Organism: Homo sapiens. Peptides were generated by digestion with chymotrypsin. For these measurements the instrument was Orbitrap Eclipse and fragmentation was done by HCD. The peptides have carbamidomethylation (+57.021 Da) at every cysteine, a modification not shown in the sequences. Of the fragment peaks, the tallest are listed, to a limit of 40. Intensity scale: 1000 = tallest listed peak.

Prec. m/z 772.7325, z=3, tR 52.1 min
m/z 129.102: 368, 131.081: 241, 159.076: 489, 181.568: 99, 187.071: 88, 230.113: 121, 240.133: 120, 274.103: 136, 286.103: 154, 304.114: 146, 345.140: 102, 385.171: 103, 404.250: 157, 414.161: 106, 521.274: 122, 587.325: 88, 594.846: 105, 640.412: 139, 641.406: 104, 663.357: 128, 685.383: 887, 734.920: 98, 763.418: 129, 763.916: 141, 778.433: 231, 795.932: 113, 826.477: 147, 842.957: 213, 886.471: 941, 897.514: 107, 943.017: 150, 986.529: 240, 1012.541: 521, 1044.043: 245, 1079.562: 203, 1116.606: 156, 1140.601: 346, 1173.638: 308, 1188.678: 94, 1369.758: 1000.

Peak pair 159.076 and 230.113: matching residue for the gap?
Gap of 71.037 observed, consistent with residue mass 71.037 for alanine (A).

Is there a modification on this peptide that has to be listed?
No, none to report.

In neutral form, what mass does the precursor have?
2315.176 Da = 3 × (m/z − 1.00728).

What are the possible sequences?
SAADSISESVPVGPKVRDGPGKY - 99%

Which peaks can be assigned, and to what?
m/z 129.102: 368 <n/a>, 131.081: 241 <a2>, 159.076: 489 <b2>, 181.568: 99 <n/a>, 187.071: 88 <AD internal>, 230.113: 121 <b3>, 240.133: 120 <n/a>, 274.103: 136 <ADS internal>, 286.103: 154 <SES-H2O internal>, 304.114: 146 <SES internal>, 345.140: 102 <b4>, 385.171: 103 <n/a>, 404.250: 157 <n/a>, 414.161: 106 <b5-H2O>, 521.274: 122 <y5>, 587.325: 88 <y11^2>, 594.846: 105 <n/a>, 640.412: 139 <n/a>, 641.406: 104 <n/a>, 663.357: 128 <n/a>, 685.383: 887 <y13^2>, 734.920: 98 <y14^2>, 763.418: 129 <n/a>, 763.916: 141 <n/a>, 778.433: 231 <y15^2>, 795.932: 113 <n/a>, 826.477: 147 <n/a>, 842.957: 213 <y16^2>, 886.471: 941 <y17^2>, 897.514: 107 <n/a>, 943.017: 150 <y18^2>, 986.529: 240 <y19^2>, 1012.541: 521 <n/a>, 1044.043: 245 <y20^2>, 1079.562: 203 <y21^2>, 1116.606: 156 <y10>, 1140.601: 346 <n/a>, 1173.638: 308 <y11>, 1188.678: 94 <n/a>, 1369.758: 1000 <y13>.